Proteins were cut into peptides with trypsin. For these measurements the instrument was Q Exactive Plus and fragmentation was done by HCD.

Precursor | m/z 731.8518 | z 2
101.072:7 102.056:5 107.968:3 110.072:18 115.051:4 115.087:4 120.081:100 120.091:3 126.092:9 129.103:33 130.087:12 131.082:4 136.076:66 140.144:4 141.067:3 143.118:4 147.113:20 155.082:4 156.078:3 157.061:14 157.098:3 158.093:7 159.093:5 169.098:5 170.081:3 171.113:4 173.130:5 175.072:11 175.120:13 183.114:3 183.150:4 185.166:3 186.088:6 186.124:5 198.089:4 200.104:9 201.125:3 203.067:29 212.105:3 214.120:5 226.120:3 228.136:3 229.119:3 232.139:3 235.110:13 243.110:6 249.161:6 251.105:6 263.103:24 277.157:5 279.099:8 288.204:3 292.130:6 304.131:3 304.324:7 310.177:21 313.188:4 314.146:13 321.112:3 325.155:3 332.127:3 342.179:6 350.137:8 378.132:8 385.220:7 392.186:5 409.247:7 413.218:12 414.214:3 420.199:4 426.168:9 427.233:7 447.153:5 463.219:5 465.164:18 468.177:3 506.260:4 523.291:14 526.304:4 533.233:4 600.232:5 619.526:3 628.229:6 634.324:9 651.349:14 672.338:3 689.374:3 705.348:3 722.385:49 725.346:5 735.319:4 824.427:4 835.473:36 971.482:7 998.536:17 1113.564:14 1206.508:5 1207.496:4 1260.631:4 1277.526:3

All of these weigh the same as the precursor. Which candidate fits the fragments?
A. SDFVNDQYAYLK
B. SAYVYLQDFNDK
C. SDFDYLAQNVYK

Candidate C: SDFDYLAQNVYK.

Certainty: 99%
Fragment assignments: imm. Q at 101.072, imm. F at 120.081, y1-H2O at 129.103, y1-NH3 at 130.087, imm. Y at 136.076, y1 at 147.113, a2 at 175.072, int. NV-CO at 186.124, int. AQ at 200.104, b2 at 203.067, int. NV at 214.120, int. DF-CO at 235.110, int. QN at 243.110, int. YL-CO at 249.161, int. DY-CO at 251.105, int. DF at 263.103, int. YL at 277.157, int. DY at 279.099, y2 at 310.177, int. LAQ at 313.188, int. AQN at 314.146, b3-H2O at 332.127, int. QNV at 342.179, b3 at 350.137, int. DFD at 378.132, int. DYL at 392.186, y3 at 409.247, int. AQNV at 413.218, int. AQNV 13C at 414.214, int. FDY at 426.168, int. LAQN at 427.233, b4-H2O at 447.153, int. DYLA at 463.219, b4 at 465.164, y4-NH3 at 506.260, y4 at 523.291, a5 at 600.232, b5 at 628.229, y5-NH3 at 634.324, y5 at 651.349, y6 at 722.385, y7 at 835.473, y8 at 998.536, y9 at 1113.564, y10 at 1260.631